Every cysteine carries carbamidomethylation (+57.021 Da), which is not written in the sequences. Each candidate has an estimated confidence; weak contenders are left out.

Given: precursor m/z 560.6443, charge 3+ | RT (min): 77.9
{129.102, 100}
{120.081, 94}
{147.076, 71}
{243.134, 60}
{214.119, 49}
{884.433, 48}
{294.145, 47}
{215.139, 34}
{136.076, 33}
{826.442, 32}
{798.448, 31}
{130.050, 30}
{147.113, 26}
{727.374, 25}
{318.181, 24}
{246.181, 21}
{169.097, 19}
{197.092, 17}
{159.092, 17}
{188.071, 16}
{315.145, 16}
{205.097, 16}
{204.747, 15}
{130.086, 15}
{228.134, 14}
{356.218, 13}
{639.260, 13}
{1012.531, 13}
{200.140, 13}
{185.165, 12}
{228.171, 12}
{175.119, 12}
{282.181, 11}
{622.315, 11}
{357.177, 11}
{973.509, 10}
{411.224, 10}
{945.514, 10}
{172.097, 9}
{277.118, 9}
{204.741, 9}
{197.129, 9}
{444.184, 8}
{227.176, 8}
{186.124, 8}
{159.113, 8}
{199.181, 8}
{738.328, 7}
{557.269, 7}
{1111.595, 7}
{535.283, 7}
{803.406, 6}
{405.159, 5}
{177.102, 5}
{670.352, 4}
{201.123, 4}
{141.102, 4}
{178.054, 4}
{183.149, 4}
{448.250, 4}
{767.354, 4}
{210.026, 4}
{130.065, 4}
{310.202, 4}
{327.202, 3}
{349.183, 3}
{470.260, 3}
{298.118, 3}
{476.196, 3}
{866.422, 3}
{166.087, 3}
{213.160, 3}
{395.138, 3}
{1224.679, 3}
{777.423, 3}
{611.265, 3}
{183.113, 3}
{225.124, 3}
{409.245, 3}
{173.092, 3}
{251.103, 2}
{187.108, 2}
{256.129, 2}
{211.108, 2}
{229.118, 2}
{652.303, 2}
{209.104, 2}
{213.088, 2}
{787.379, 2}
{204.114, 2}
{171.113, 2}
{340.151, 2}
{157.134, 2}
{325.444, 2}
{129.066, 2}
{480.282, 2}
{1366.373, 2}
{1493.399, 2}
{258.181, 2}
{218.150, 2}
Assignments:
120.081 imm(F)
129.102 y1-H2O
130.086 y1-NH3
136.076 imm(Y)
147.113 y1
186.124 a2
197.092 b2-NH3
214.119 b2
228.171 y2-H2O
246.181 y2
327.202 b3
356.218 int LEI
357.177 int NLE
395.138 int CAY
405.159 int PFC
409.245 y3
470.260 int NLEI
476.196 int PFCA
480.282 y4
639.260 int PFCAY
738.328 int PFCAYV
787.379 y6
884.433 y7
1012.531 y8
1111.595 y9
1224.679 y10
Assignment: VNLEIVKPFCAYVK (99%)
PTMs: only the fixed ones; Chemical formula: C79H126N18O20S; Explained intensity: 41%; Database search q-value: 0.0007; Precursor neutral mass: 1678.911 Da

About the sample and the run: The protease here was trypsin. Spectra from Q Exactive.